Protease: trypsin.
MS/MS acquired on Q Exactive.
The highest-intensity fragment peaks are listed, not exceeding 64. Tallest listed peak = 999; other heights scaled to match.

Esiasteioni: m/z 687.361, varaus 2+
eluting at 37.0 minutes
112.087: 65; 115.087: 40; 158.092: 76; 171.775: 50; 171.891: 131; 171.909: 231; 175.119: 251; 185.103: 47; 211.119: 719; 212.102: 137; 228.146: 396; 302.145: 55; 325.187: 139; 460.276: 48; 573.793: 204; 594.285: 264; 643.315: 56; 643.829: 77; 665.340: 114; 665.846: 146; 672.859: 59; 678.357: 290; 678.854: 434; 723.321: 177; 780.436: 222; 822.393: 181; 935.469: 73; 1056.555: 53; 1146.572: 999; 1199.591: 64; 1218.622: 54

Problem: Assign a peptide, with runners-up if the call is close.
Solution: ARPNLVESTSGSR (confidence 99%)

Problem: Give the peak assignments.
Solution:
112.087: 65 R-NH3 immonium; 115.087: 40 none; 158.092: 76 y1-NH3; 171.775: 50 none; 171.891: 131 none; 171.909: 231 none; 175.119: 251 y1; 185.103: 47 none; 211.119: 719 b2-NH3; 212.102: 137 PN internal; 228.146: 396 b2; 302.145: 55 y3-NH3; 325.187: 139 PNL internal; 460.276: 48 none; 573.793: 204 y11(2+); 594.285: 264 y6; 643.315: 56 none; 643.829: 77 none; 665.340: 114 none; 665.846: 146 none; 672.859: 59 none; 678.357: 290 p-H2O(2+); 678.854: 434 p-NH3(2+); 723.321: 177 y7; 780.436: 222 b7; 822.393: 181 y8; 935.469: 73 y9; 1056.555: 53 none; 1146.572: 999 y11; 1199.591: 64 b12; 1218.622: 54 none

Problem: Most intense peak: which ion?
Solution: m/z: 1146.572 | Ion: y11 | Description: the last 11 residues (PNLVESTSGSR), charge 1+

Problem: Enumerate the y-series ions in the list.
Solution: y1, y6, y7, y8, y9 and y11.

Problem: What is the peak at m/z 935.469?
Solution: The ion y9 gives the peak at m/z 935.469; it corresponds to the last 9 residues (LVESTSGSR), charge 1+.